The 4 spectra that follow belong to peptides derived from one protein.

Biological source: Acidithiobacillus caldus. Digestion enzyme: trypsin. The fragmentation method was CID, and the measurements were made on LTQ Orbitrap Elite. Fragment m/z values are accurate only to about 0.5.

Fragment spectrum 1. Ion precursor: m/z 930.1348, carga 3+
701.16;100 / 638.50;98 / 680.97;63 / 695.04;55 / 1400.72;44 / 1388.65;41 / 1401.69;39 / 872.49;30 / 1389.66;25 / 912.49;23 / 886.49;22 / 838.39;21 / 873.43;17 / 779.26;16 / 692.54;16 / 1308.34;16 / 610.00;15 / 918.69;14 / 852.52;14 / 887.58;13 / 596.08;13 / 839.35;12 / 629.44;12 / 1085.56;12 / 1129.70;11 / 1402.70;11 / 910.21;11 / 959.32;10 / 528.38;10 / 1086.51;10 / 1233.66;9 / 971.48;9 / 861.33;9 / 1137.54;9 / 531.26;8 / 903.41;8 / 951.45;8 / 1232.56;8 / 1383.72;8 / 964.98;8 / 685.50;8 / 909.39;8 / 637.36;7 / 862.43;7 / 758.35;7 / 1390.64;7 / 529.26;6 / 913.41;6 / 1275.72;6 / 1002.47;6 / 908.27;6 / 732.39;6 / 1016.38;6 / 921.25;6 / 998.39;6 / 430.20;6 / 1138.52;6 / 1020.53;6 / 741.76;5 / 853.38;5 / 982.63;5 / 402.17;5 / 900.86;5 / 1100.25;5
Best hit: [-17.0265]-QLLDHAAEHGYGIPAFNVNNLEQVR
P(correct): 99%
Alternatives: none
Fragment annotation: {"y12 2+": 701.16, "b12 2+": 638.50, "b13 2+": 695.04, "y12": 1400.72, "b13": 1388.65, "y12 isotope": 1401.69, "y7": 872.49, "b13 isotope": 1389.66, "y7 isotope": 873.43, "b15 2+": 779.26, "b11 2+": 610.00, "b16 2+": 852.52, "b12-H2O 2+": 629.44, "y9": 1085.56, "b21 2+": 1129.70, "b18 2+": 959.32, "b10 2+": 528.38, "y9 isotope": 1086.51, "y8": 971.48, "b8": 861.33, "y4": 531.26, "y10": 1232.56, "y12-NH3": 1383.72, "b17 2+": 909.39, "y6": 758.35, "b12": 1275.72, "b7": 732.39, "b9": 998.39, "y3": 402.17, "y20 2+": 1100.25}

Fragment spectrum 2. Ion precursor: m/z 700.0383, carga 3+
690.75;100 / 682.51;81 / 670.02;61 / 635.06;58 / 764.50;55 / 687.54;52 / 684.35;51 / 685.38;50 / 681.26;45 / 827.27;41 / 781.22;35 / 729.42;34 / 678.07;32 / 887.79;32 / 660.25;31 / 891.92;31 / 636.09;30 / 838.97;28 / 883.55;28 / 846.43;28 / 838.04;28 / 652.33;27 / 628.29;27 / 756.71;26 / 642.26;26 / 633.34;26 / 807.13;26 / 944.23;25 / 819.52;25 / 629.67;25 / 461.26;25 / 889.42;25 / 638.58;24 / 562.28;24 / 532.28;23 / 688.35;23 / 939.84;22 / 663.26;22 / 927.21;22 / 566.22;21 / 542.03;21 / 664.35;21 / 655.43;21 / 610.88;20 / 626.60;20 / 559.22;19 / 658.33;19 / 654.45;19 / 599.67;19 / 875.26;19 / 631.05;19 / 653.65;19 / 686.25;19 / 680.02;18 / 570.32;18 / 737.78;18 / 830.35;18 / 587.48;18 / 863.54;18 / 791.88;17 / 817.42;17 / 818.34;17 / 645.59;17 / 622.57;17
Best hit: AIMEAAAATDAPVILQASAGAR
P(correct): 99%
Alternatives: none
Fragment annotation: {"y13 2+": 635.06, "y18 2+": 827.27, "b8": 729.42, "y7": 660.25, "y19 2+": 891.92, "y16 2+": 756.71, "b17 2+": 819.52, "y5": 461.26, "y6": 532.28, "b20 2+": 927.21, "y11 2+": 542.03, "b7": 658.33, "b9": 830.35, "y17 2+": 791.88}

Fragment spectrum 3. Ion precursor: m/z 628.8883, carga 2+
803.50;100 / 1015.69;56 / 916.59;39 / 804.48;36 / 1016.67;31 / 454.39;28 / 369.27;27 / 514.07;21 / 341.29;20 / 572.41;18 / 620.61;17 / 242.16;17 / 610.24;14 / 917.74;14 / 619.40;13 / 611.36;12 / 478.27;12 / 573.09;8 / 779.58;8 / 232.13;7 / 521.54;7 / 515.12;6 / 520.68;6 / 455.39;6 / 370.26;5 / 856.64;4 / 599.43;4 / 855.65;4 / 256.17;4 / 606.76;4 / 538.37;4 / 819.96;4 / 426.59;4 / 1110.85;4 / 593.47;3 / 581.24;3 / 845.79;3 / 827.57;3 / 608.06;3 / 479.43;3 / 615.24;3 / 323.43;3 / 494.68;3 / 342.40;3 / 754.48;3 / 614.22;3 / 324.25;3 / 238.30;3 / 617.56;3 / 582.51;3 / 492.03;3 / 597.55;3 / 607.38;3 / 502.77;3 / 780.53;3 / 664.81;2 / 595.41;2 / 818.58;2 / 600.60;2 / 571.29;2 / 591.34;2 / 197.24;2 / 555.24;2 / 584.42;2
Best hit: IKVIPLDTMVK
P(correct): 99%
Alternatives: none
Fragment annotation: {"y7": 803.50, "y9": 1015.69, "y8": 916.59, "y7 isotope": 804.48, "y9 isotope": 1016.67, "b4": 454.39, "b3": 341.29, "y10 2+": 572.41, "b2": 242.16, "y8 isotope": 917.74, "y4": 478.27, "b7": 779.58, "b4 isotope": 455.39, "b10": 1110.85, "y5": 593.47, "y4 isotope": 479.43, "b3-H2O": 323.43, "b7 isotope": 780.53}

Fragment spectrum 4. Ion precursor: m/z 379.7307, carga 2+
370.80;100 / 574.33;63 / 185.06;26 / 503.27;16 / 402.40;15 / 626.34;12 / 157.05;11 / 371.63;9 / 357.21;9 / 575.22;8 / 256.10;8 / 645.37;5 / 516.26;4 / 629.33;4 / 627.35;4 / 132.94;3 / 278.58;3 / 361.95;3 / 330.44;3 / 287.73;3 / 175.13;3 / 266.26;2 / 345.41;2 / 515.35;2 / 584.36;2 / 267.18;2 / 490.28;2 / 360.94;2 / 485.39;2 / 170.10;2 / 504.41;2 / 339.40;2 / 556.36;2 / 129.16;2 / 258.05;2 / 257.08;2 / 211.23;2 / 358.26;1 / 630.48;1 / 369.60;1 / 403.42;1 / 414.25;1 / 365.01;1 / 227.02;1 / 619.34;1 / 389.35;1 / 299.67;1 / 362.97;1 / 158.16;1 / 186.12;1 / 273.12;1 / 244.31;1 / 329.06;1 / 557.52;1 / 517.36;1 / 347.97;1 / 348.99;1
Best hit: LAATGAVR
P(correct): 99%
Alternatives: none
Fragment annotation: {"prec-H2O 2+": 370.80, "y6": 574.33, "b2": 185.06, "y5": 503.27, "y4": 402.40, "a2 or y1-H2O": 157.05, "b4": 357.21, "y6 isotope": 575.22, "y7": 645.37, "y6 2+": 287.73, "y1": 175.13, "b7": 584.36, "y5 isotope": 504.41, "b4 isotope": 358.26, "y4 isotope": 403.42}

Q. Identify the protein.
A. Fructose-1,6-bisphosphate aldolase (BAE27_14750, A0A1E7YIX5).

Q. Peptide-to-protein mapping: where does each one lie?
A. QLLDHAAEHGYGIPAFNVNNLEQVR (8-32), AIMEAAAATDAPVILQASAGAR (33-54), LAATGAVR (282-289), IKVIPLDTMVK (332-342).

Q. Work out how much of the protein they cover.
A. 19% coverage, from 66 of 356 residues.